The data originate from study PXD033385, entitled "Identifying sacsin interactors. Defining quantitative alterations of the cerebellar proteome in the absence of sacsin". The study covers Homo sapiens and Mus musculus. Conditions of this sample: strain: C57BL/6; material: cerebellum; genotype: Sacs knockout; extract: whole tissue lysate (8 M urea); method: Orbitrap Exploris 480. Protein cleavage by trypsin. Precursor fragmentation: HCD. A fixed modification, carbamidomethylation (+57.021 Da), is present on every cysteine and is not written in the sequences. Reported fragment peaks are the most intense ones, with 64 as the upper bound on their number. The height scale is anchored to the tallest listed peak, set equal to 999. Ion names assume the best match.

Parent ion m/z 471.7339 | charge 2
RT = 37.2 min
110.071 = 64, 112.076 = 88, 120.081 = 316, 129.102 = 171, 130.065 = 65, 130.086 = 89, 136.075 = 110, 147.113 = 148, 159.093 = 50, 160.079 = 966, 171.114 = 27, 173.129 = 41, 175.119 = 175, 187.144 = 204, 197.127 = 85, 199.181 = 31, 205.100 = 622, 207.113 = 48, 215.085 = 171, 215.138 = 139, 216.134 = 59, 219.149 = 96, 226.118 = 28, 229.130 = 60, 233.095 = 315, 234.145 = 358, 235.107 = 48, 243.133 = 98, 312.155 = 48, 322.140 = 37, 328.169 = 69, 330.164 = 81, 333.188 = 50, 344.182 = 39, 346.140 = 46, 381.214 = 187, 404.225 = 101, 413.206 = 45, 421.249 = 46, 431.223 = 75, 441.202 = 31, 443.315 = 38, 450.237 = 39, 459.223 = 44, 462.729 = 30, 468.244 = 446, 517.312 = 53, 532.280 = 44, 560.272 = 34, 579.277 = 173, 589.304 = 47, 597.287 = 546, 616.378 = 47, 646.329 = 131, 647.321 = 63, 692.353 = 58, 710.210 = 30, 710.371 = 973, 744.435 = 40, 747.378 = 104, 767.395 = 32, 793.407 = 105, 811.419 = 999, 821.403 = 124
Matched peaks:
m/z 147.113: y_1 +K
m/z 234.145: y_2 +S
m/z 381.214: y_3 +F
m/z 468.244: y_4 +S
m/z 597.287: y_5 +E
m/z 710.371: y_6 +L
m/z 811.419: y_7 +T
m/z 233.095: b_2 +MT
m/z 129.102: y_1-H2O
m/z 130.086: y_1-NH3
m/z 216.134: y_2-H2O
m/z 450.237: y_4-H2O
m/z 579.277: y_5-H2O
m/z 793.407: y_7-H2O
m/z 215.085: b_2-H2O
m/z 328.169: b_3-H2O
m/z 205.100: a_2
m/z 462.729: parent-H2O++
m/z 187.144: int. TL-CO
m/z 197.127: int. TL-H2O
m/z 207.113: int. SF-CO
m/z 215.138: int. TL
m/z 235.107: int. SF
m/z 243.133: int. LE
m/z 312.155: int. LES-H2O
m/z 322.140: int. SFS
m/z 330.164: int. LES
m/z 344.182: int. TLE
m/z 120.081: immonium F
Peptide matches:
- MTLESFSK (99%)
Monoisotopic mass: 941.4528 Da
Precursor error: +0.5 ppm
Explained intensity: 68%
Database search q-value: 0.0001
From protein: Glutathione S-transferase omega-1 (Gsto1, O09131)
Location: 115-122
Species: Mus musculus
Residues the ladder does not order: none